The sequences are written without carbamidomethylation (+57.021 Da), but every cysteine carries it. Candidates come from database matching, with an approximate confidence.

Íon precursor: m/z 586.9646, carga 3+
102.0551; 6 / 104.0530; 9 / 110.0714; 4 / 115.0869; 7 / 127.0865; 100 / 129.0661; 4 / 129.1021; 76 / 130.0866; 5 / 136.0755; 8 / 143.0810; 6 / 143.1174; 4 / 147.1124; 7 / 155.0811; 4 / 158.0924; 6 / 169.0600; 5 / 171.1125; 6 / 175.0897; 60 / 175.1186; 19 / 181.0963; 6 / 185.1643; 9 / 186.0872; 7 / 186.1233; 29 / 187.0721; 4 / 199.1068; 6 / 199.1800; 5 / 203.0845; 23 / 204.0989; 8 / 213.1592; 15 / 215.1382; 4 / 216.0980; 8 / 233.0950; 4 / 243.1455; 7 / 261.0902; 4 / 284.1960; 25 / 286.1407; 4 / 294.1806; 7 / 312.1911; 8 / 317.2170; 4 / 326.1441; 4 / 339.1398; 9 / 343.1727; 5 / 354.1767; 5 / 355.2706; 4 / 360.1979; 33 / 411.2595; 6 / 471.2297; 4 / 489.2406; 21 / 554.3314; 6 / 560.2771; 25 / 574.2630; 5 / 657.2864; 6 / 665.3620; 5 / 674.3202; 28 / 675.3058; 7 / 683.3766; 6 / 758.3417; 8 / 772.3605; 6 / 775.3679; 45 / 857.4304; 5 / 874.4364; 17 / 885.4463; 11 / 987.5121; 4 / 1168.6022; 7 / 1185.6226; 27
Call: AMEGGKPTIVTNAEGQR, 0.99
Mods: none | Elemental formula: C72H123N23O26S | Error: -0.6 ppm | Termini: one end was not made by the enzyme
Fragment ions:
102.0551; 6 immonium E / 104.0530; 9 immonium M / 110.0714; 4 ? / 115.0869; 7 ? / 127.0865; 100 ? / 129.0661; 4 ? / 129.1021; 76 ? / 130.0866; 5 ? / 136.0755; 8 ? / 143.0810; 6 ? / 143.1174; 4 ? / 147.1124; 7 ? / 155.0811; 4 ? / 158.0924; 6 y(1)-17 / 169.0600; 5 int(EG-18) / 171.1125; 6 int(PT-28) / 175.0897; 60 a(2) / 175.1186; 19 y(1) / 181.0963; 6 int(PT-18) / 185.1643; 9 int(IV-28) / 186.0872; 7 int(NA) / 186.1233; 29 int(GK) / 187.0721; 4 int(EG) / 199.1068; 6 int(PT) / 199.1800; 5 ? / 203.0845; 23 b(2) / 204.0989; 8 ? / 213.1592; 15 int(IV) / 215.1382; 4 int(TI) / 216.0980; 8 int(TN) / 233.0950; 4 int(ME-28) / 243.1455; 7 int(GGK) / 261.0902; 4 int(ME) / 284.1960; 25 ? / 286.1407; 4 ? / 294.1806; 7 int(PTI-18) / 312.1911; 8 int(PTI) / 317.2170; 4 ? / 326.1441; 4 ? / 339.1398; 9 ? / 343.1727; 5 y(3)-17 / 354.1767; 5 ? / 355.2706; 4 ? / 360.1979; 33 y(3) / 411.2595; 6 int(PTIV) / 471.2297; 4 y(4)-18 / 489.2406; 21 y(4) / 554.3314; 6 ? / 560.2771; 25 y(5) / 574.2630; 5 b(6) / 657.2864; 6 ? / 665.3620; 5 ? / 674.3202; 28 y(6) / 675.3058; 7 ? / 683.3766; 6 ? / 758.3417; 8 y(7)-17 / 772.3605; 6 b(8) / 775.3679; 45 y(7) / 857.4304; 5 ? / 874.4364; 17 y(8) / 885.4463; 11 b(9) / 987.5121; 4 y(9) / 1168.6022; 7 y(11)-17 / 1185.6226; 27 y(11)

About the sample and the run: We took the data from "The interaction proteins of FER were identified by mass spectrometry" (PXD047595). Sample source (organism): Arabidopsis thaliana. Sample conditions: genotype: FER-GFP transgenic; treatment: FER-GFP pull-down. Protein digestion was performed with trypsin. The fragmentation method was HCD, and the measurements were made on Q Exactive Plus.